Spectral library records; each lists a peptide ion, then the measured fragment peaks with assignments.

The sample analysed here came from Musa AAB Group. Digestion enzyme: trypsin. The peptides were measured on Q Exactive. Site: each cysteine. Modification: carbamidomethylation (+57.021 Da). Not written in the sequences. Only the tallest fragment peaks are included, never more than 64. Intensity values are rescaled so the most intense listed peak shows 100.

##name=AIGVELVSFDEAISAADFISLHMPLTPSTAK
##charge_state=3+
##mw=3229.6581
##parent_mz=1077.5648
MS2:
229.118: 7 = internal VE
242.149: 46 = b3
243.132: 7 = internal EL
286.139: 27 = internal GVE
313.223: 38
314.172: 6 = internal EAI
316.114: 18 = internal DEA
341.206: 37
357.178: 26 = internal PSTA
371.192: 7
399.224: 38 = y8-NH3 2+
442.266: 16 = a5
452.250: 7 = b5-H2O
470.260: 68 = b5
498.292: 15
503.281: 78 = y5
532.205: 15
538.325: 7
541.330: 15
550.216: 17
555.350: 22 = a6
569.332: 38
583.345: 57 = b6
604.329: 15 = y6
654.419: 8 = a7
663.292: 13
682.415: 24 = b7
686.349: 6
814.464: 100 = y8
821.374: 8
942.468: 6
943.987: 25 = y18 2+
945.505: 42 = y9
947.492: 6
1000.529: 17 = y19 2+
1036.548: 17
1082.567: 36 = y10
1100.560: 17 = y21 2+
1101.577: 7
1158.083: 13 = y22 2+
1195.633: 14 = y11
1231.608: 16 = b12
1232.117: 26
1233.097: 6
1275.140: 61 = y24 2+
1277.143: 17
1282.181: 6
1282.686: 44 = y12
1286.550: 8
1324.681: 28 = y25 2+
1326.158: 18
1381.199: 21 = y26 2+
1383.245: 7
1395.769: 16 = y13
1446.232: 15
1542.822: 17 = y14
1657.879: 14 = y15
1658.852: 8
1704.844: 6
1728.889: 18 = y16
1735.792: 7
1799.928: 7 = y17
1800.927: 13 = y17 13C
1886.964: 31 = y18
//
Probability: 0.99

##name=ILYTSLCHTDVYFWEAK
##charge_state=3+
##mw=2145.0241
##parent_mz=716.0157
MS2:
157.127: 15
158.091: 10
159.090: 22 = immonium W
175.075: 5
185.128: 6
186.086: 5
192.101: 5
193.096: 10
199.180: 100 = a2
200.161: 34
201.123: 5 = y2-NH3
215.138: 6
218.150: 33 = y2
227.175: 52 = b2
228.143: 15
233.128: 18
249.159: 5
261.124: 27
316.128: 5 = internal WE
329.189: 16
334.141: 15
347.193: 13 = y3
360.191: 23
476.264: 6
533.274: 17 = y4
546.270: 5
548.279: 5
604.323: 15
624.831: 26
648.308: 5 = y10 2+
680.339: 14 = y5
703.389: 21
728.321: 13 = y11 2+
784.862: 5 = y12 2+
807.312: 9
821.366: 16
828.382: 10 = y13 2+
828.882: 12 = y13 2+ 13C
843.411: 13 = y6
870.398: 6 = y14-NH3 2+
878.910: 16 = y14 2+
879.401: 22
889.464: 52
942.462: 5 = y7
951.427: 6 = y15-H2O 2+
951.933: 14 = y15-NH3 2+
960.429: 50 = y15 2+
976.479: 5
988.542: 26
1008.468: 5 = y16-NH3 2+
1016.980: 13 = y16 2+
1057.501: 10 = y8
1077.461: 5
1078.471: 11
1151.604: 11
1158.550: 19 = y9
1160.582: 5
1183.595: 11
1194.558: 6
1240.515: 5
1248.650: 16
1295.600: 16 = y10
1388.608: 10
1455.648: 9 = y11
//
Probability: 0.99

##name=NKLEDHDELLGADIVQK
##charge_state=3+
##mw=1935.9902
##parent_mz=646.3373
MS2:
136.075: 11
147.113: 18 = y1
157.127: 19
159.089: 13
169.123: 10
173.123: 10
175.110: 10
184.091: 13
185.131: 28
197.128: 8
199.172: 14
209.091: 22
212.058: 12
215.134: 12
226.118: 24 = b2-NH3
227.166: 10
228.140: 12
229.097: 13
240.134: 10
243.144: 10 = b2
257.159: 14 = y2-H2O
258.145: 23 = y2-NH3
275.171: 20 = y2
298.212: 19
356.228: 9 = b3
357.177: 15 = internal LGAD
374.239: 13 = y3
426.696: 11 = b7 2+
439.212: 9
457.277: 20
482.706: 8 = b8-NH3 2+
487.325: 13 = y4
491.216: 36 = b8 2+
525.249: 9
533.763: 21
539.242: 11 = b9-NH3 2+
547.758: 33 = b9 2+
602.346: 10 = y5
604.297: 16 = b10 2+
643.341: 20
665.298: 12
673.389: 12 = y6
725.845: 18 = b13 2+
726.345: 21 = b13 2+ 13C
730.410: 100 = y7
733.404: 9
739.284: 14
747.363: 10
748.360: 14
756.427: 19
843.494: 44 = y8
847.929: 24 = y15 2+
852.382: 16 = b7
869.508: 16
876.404: 13
877.406: 21
956.578: 14 = y9
981.420: 13 = b8
989.483: 11
990.487: 20
1065.635: 14
1077.527: 9
1094.510: 16 = b9
1103.577: 15
//
Probability: 0.99

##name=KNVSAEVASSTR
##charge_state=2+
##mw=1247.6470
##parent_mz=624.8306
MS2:
88.833: 3
100.220: 3
101.108: 13 = a1
106.298: 4
113.728: 3
129.102: 100
147.112: 6
157.134: 4
175.118: 7 = y1
183.148: 4
186.123: 6 = internal NV-CO
199.319: 3
208.107: 3
209.091: 6
214.119: 3 = internal NV
226.119: 16 = b2-NH3
231.098: 4
243.145: 13 = b2
244.164: 3
289.022: 3
291.163: 4
314.218: 4 = a3
342.213: 15 = b3
517.788: 8
518.292: 13
521.264: 18 = y5
591.775: 3
615.809: 5
616.310: 19 = precursor-NH3 2+
620.328: 5 = y6
648.420: 3
749.373: 14 = y7
820.403: 18 = y8
907.443: 45 = y9
934.396: 7
1006.513: 27 = y10
1007.502: 6
1120.565: 33 = y11
1121.544: 8
1135.925: 4
//
Probability: 0.99